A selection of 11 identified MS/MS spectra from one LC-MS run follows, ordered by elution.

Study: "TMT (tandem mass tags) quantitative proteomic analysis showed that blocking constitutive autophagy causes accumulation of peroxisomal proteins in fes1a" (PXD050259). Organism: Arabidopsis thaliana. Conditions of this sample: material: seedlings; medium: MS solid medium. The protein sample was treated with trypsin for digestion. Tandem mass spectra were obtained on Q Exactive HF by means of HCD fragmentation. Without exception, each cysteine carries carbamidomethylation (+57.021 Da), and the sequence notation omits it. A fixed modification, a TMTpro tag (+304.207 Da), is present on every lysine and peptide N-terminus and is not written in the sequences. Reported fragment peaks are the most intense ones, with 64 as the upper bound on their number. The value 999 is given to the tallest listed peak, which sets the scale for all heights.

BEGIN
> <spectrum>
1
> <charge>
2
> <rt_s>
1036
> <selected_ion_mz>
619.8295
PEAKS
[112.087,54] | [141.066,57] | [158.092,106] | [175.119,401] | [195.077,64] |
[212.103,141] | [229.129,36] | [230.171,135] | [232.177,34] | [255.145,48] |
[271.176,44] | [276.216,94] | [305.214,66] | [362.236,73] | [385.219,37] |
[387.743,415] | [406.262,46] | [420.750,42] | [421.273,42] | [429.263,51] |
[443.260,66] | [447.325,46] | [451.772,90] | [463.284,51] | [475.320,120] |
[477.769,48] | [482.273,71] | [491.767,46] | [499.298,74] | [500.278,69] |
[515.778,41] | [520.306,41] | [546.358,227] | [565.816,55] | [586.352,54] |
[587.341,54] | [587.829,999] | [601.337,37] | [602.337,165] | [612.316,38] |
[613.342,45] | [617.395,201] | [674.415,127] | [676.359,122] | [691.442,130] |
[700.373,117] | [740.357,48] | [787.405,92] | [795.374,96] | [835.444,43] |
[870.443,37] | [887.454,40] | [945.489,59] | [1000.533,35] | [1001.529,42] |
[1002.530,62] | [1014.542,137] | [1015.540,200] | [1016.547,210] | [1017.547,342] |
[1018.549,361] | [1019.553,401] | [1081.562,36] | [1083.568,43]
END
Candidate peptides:
  M(+15.99)SSNPNLR	highly likely
Matched intensity: 32%
Cleavages seen: 5 of 7
Order not fixed by the main ion series: P5-L7
Peak assignments: imm R-17 112.087, y1-17 158.092, y1 175.119, y2-17 271.176, cleaved tag 305.214, y3-17 385.219, y4-17 482.273, y4 499.298, prec-64(2+) 587.829, y5 613.342, b4-64 676.359, y6 700.373, b4 740.357, y7 787.405, b6-64 887.454, b7-64 1000.533, b7-64 iso1 1001.529

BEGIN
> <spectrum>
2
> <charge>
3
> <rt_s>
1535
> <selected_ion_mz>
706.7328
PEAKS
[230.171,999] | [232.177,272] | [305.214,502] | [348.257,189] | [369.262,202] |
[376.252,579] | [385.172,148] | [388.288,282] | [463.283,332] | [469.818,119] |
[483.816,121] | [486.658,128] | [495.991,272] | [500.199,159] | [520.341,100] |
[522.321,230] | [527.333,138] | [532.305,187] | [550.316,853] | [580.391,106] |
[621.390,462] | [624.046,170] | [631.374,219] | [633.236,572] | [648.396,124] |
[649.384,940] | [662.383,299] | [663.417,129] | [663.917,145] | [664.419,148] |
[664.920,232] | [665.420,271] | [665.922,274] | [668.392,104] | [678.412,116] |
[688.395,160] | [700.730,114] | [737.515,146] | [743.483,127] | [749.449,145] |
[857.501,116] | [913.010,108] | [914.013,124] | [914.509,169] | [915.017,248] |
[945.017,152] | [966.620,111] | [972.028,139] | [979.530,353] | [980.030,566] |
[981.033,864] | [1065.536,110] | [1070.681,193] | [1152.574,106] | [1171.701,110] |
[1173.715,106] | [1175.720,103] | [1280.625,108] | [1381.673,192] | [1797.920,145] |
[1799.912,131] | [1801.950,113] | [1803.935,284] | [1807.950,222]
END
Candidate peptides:
  KTGASKPSAEDD	highly likely
Matched intensity: 16%
Cleavages seen: 5 of 11
Order not fixed by the main ion series: G3-A4, P7-D12
Peak assignments: cleaved tag 305.214, b1(2+) 369.262, b4(2+) 483.816, b5(2+) 527.333, y6 633.236, prec-18(3+) 700.730, b1 737.515, b6(2+) 743.483, b4 966.620, y7 1065.536, y8 1152.574, y10 1280.625, y11 1381.673

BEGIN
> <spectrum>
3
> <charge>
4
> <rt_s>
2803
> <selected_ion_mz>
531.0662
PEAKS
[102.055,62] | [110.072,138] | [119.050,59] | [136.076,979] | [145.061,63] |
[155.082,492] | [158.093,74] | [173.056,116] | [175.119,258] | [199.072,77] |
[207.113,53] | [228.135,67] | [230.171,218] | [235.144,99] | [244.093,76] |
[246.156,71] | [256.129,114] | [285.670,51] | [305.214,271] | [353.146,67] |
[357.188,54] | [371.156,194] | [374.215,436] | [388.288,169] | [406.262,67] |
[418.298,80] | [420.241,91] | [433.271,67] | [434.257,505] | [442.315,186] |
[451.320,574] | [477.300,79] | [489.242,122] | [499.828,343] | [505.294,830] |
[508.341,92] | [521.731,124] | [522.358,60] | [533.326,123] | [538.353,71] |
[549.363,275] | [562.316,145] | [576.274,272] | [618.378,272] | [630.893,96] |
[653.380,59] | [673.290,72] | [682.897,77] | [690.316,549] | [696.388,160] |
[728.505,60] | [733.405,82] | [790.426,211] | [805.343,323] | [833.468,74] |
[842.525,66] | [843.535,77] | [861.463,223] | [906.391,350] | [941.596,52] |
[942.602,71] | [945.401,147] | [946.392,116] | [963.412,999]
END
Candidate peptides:
  EAIDGAYVDKK	almost certain
Matched intensity: 42%
Cleavages seen: 10 of 10
Order not fixed by the main ion series: none
Peak assignments: imm E 102.055, imm Y 136.076, int. DGA 244.093, cleaved tag 305.214, a1 406.262, b1 434.257, y2(2+) 442.315, y1 451.320, a2 477.300, y3(2+) 499.828, b2 505.294, y4(2+) 549.363, b3 618.378, y5(2+) 630.893, b4 733.405, b5 790.426, a6 833.468, b6 861.463

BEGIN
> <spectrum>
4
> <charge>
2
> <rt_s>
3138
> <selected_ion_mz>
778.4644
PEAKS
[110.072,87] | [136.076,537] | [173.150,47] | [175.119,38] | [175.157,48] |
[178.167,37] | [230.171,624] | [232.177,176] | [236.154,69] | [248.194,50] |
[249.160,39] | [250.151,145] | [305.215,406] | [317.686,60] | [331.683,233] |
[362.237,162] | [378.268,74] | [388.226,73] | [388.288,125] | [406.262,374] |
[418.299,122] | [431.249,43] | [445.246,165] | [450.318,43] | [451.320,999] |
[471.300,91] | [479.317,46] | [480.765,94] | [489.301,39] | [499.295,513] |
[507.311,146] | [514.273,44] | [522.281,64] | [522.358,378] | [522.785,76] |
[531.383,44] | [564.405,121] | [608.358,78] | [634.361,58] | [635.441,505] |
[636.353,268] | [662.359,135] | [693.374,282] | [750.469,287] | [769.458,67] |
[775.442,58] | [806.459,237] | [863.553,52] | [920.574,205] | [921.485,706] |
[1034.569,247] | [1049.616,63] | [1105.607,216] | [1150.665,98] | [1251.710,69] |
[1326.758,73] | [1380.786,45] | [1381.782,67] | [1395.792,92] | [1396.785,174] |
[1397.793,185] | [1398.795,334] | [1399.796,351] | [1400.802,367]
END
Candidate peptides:
  TTEGIDLAK	almost certain
Matched intensity: 49%
Cleavages seen: 8 of 8
Order not fixed by the main ion series: none
Peak assignments: cleaved tag 305.215, a1 378.268, b1 406.262, y1 451.320, a2 479.317, b2-18 489.301, b2 507.311, y2 522.358, a3 608.358, y3 635.441, b3 636.353, b4 693.374, y4 750.469, prec-18(2+) 769.458, b5 806.459, y5 863.553, y6 920.574, b6 921.485, b7 1034.569, y7 1049.616, b8 1105.607, y8 1150.665

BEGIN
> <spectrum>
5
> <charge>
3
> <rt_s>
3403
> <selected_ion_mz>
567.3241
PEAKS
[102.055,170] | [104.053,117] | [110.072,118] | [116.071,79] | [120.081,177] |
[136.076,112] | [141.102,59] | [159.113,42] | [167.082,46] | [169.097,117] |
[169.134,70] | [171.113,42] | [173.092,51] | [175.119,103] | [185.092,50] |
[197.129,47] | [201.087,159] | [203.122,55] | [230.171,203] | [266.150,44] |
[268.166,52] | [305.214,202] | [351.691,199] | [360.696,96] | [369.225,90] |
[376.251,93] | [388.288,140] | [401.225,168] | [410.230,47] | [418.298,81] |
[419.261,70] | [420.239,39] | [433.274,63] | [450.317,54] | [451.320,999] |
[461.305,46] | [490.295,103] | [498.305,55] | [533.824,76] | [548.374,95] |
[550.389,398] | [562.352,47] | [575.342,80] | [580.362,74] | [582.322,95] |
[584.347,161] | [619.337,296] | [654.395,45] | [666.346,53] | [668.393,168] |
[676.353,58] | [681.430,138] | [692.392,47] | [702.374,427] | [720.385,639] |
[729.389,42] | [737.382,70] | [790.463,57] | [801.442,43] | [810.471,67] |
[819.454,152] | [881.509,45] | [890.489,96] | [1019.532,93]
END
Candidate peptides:
  AGGETVAEMVK	almost certain
Matched intensity: 55%
Cleavages seen: 10 of 10
Order not fixed by the main ion series: none
Peak assignments: imm E 102.055, imm M 104.053, int. VA 171.113, int. AE-28 173.092, int. AE 201.087, cleaved tag 305.214, b1 376.251, b2 433.274, y1 451.320, b3 490.295, y2 550.389, b4 619.337, y3 681.430, a5 692.392, b5-18 702.374, b5 720.385, b6-18 801.442, y4 810.471, b6 819.454, y5 881.509, b7 890.489, b8 1019.532

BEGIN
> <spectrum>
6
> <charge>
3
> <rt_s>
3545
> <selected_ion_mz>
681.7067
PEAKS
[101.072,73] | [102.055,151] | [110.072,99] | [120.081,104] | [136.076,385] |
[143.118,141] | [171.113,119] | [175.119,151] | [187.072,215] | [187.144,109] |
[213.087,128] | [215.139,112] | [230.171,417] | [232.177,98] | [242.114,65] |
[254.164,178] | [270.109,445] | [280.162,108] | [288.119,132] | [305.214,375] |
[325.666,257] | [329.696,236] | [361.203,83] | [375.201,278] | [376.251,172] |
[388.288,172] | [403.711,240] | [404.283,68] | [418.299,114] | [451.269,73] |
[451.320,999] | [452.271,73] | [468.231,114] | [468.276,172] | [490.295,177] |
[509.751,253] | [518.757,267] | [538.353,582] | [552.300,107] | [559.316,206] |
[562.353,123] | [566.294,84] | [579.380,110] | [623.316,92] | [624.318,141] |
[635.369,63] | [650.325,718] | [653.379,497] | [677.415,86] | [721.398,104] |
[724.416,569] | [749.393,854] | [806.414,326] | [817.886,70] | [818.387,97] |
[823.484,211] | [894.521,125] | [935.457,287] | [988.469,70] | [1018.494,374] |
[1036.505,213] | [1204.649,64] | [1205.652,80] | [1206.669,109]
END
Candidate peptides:
  ANCVGETLAVADSK	almost certain
Matched intensity: 59%
Cleavages seen: 13 of 13
Order not fixed by the main ion series: none
Peak assignments: imm E 102.055, int. AV-28 143.118, int. AV 171.113, int. GE 187.072, int. TL-28 187.144, int. TL 215.139, int. GET-18 270.109, int. GET 288.119, cleaved tag 305.214, b1 376.251, y1 451.320, b2 490.295, y2 538.353, y3-18 635.369, b3 650.325, y3 653.379, a4 721.398, y4 724.416, b4 749.393, b5 806.414, y5 823.484, y6 894.521, b6 935.457, b7-18 1018.494, b7 1036.505

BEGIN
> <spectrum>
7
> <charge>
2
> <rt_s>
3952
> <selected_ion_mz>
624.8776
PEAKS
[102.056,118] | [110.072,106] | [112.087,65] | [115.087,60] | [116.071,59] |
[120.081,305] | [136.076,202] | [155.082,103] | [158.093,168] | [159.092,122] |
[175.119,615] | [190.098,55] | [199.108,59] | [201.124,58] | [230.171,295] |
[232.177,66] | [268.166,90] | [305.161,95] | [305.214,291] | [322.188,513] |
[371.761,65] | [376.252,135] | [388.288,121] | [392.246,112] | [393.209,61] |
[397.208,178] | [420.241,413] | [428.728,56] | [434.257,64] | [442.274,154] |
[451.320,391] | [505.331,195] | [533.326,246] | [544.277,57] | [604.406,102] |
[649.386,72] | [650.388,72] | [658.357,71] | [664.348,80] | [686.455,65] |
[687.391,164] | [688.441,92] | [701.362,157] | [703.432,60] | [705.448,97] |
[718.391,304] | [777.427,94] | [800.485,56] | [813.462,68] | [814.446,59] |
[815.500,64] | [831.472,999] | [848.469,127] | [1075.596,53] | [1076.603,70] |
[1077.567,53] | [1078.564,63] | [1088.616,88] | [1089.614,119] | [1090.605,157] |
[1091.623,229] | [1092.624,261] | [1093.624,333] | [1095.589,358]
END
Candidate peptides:
  EETLALLR	highly likely
Matched intensity: 17%
Cleavages seen: 6 of 7
Order not fixed by the main ion series: none
Peak assignments: imm E 102.056, imm R-17 112.087, y1-17 158.093, y1 175.119, cleaved tag 305.214, b1 434.257, b3 664.348, y6 686.455, b4 777.427, y7 815.500, b5 848.469

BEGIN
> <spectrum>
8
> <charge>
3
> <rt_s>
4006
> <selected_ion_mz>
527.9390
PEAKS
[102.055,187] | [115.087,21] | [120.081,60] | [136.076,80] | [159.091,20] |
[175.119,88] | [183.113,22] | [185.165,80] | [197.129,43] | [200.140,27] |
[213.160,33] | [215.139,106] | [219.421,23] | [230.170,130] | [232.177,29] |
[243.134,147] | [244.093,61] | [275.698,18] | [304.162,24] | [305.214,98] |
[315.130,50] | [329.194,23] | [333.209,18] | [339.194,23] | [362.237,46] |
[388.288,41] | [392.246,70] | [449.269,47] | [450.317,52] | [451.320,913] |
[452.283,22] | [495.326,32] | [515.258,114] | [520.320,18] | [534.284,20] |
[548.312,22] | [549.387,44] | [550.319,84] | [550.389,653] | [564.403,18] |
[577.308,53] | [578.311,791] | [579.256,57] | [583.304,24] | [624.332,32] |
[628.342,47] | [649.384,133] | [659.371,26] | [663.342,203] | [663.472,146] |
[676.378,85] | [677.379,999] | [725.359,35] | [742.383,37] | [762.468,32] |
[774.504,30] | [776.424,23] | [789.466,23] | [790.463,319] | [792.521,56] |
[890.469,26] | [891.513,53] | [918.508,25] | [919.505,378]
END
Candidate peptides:
  GWDLNLGEM(+15.99)AR	highly likely
Matched intensity: 14%
Cleavages seen: 7 of 10
Order not fixed by the main ion series: G7-A10
Peak assignments: imm E 102.055, imm W 159.091, y1 175.119, cleaved tag 305.214, y3-64 329.194, b1 362.237, y5-64 515.258, a2 520.320, b2 548.312, y5 579.256, y6-64 628.342, b3 663.342, y7-64 742.383, b4 776.424, b5 890.469

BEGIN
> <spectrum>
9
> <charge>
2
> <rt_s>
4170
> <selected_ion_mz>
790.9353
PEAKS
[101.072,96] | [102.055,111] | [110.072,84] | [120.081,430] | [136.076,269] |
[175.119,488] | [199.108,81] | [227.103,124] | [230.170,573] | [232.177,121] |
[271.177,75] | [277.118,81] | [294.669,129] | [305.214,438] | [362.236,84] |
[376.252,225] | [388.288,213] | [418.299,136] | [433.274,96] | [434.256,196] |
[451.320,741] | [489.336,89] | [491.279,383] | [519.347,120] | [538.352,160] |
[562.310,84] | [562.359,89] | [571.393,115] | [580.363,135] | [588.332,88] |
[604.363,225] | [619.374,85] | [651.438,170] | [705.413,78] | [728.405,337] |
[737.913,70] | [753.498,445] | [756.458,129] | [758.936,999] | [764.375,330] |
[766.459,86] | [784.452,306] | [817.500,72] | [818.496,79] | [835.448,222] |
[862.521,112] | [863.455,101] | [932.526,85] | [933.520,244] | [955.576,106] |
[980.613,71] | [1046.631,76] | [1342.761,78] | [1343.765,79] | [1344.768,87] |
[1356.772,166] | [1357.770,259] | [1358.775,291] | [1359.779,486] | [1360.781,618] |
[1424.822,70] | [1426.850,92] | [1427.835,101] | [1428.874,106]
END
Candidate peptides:
  GAESDVM(+15.99)GLLLR	highly likely
Matched intensity: 28%
Cleavages seen: 6 of 11
Order not fixed by the main ion series: E3-S4, V6-M7, G8-L11
Peak assignments: imm E 102.055, y1 175.119, y2-17 271.177, cleaved tag 305.214, b1 362.236, b2 433.274, y5 571.393, y7-64 753.498, prec-64(2+) 758.936, b5 764.375, y7 817.500, y8 932.526, b11-64 1342.761, b11-64 iso1 1343.765, b11-64 iso2 1344.768

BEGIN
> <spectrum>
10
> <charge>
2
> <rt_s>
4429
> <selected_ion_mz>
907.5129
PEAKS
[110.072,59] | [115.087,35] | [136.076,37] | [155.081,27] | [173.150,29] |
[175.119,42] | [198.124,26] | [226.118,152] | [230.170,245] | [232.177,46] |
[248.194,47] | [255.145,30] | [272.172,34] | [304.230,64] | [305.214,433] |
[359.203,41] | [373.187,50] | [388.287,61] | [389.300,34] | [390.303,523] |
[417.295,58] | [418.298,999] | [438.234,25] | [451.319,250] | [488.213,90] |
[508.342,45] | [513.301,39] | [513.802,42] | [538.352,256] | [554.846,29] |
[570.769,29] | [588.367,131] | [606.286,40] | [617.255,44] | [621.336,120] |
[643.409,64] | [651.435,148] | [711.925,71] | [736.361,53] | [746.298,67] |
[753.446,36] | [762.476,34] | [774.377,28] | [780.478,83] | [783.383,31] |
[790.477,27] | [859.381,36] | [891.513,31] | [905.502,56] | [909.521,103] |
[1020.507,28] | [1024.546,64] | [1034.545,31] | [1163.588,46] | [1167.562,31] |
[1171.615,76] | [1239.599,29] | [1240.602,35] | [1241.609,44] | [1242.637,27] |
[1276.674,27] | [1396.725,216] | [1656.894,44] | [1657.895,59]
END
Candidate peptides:
  LPQFDEELSK	almost certain
Matched intensity: 66%
Cleavages seen: 8 of 9
Order not fixed by the main ion series: P2-Q3
Peak assignments: int. PQ-28 198.124, int. PQ 226.118, cleaved tag 305.214, int. PQF 373.187, a1 390.303, b1 418.298, y1 451.319, int. PQFD 488.213, y2 538.352, int. PQFDE 617.255, b3 643.409, y3 651.435, int. PQFDEE 746.298, y4 780.478, b4 790.477, y5-18 891.513, b5 905.502, y5 909.521, y6 1024.546, b6 1034.545, b7 1163.588, y7 1171.615, b8 1276.674, y9 1396.725

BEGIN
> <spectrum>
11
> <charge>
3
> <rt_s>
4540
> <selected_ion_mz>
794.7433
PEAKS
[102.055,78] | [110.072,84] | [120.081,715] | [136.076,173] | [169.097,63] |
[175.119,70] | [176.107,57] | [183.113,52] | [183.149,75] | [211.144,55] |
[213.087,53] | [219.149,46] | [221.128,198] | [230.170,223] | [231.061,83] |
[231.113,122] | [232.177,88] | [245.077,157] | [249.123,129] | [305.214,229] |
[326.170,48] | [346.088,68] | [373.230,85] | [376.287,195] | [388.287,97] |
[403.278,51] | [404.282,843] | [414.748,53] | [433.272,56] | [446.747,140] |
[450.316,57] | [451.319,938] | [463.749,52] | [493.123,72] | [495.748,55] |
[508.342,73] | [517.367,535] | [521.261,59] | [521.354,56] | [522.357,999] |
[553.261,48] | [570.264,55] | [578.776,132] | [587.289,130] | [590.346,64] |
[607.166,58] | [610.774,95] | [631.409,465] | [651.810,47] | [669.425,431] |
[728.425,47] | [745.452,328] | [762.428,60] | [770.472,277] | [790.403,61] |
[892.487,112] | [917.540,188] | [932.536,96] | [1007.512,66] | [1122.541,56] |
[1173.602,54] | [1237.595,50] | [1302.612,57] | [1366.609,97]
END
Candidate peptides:
  VLNNM(+15.99)DDDEVFTFAK	almost certain
Matched intensity: 72%
Cleavages seen: 13 of 14
Order not fixed by the main ion series: D8-E9
Peak assignments: imm E 102.055, imm F 120.081, int. FT-28 221.128, int. DD 231.061, int. FT-18 231.113, int. DE 245.077, int. FT 249.123, cleaved tag 305.214, int. DDD 346.088, a1 376.287, b1 404.282, y1 451.319, int. M(+15.99)DDD 493.123, b2 517.367, y2 522.357, b3 631.409, y3 669.425, b4-17 728.425, b4 745.452, y4 770.472, b5 892.487, y5 917.540, b6 1007.512, b7 1122.541, b9-64 1302.612, b9 1366.609